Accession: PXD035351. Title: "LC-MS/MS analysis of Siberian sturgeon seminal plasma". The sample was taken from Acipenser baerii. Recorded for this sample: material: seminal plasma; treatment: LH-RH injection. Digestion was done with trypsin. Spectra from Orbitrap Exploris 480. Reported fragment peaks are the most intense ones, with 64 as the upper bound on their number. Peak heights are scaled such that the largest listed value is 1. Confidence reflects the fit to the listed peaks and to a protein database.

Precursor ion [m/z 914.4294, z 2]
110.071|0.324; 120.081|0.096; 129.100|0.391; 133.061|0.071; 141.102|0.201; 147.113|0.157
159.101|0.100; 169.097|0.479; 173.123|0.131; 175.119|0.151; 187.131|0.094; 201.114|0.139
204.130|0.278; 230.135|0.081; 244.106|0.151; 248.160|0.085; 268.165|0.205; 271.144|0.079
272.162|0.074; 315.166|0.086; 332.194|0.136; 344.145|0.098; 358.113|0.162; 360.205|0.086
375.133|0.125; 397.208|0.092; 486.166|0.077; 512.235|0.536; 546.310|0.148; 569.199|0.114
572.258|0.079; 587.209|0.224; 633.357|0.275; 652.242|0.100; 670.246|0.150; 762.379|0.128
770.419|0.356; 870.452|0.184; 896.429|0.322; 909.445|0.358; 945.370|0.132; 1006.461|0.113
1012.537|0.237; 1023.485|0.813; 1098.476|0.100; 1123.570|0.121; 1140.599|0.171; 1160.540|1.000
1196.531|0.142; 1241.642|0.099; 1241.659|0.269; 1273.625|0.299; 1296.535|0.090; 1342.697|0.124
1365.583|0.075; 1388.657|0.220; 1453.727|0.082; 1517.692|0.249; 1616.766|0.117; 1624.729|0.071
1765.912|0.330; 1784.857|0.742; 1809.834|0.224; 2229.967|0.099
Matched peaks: 110.071: imm(H); 147.113: y1; 315.166: y3-17; 332.194: y3; 358.113: b3; 375.133: int. MDQ; 486.166: b4; 569.199: b5-18; 587.209: b5; 633.357: y6; 670.246: b6-18; 770.419: y7; 945.370: b8; 1012.537: y9; 1123.570: y10-17; 1140.599: y10; 1241.642: y11; 1342.697: y12; 1365.583: b12-18; 1453.727: y13-17; 1624.729: b14
Peptide: (pyro)-QMDQTTQEIHSTLQGK
P(correct): 99%
Runners-up: none in contention
Theoretical neutral mass: 1826.8469 Da
Precursor mass error: -1.4 ppm
Intensity explained: 25%
Bond coverage: 11 of 15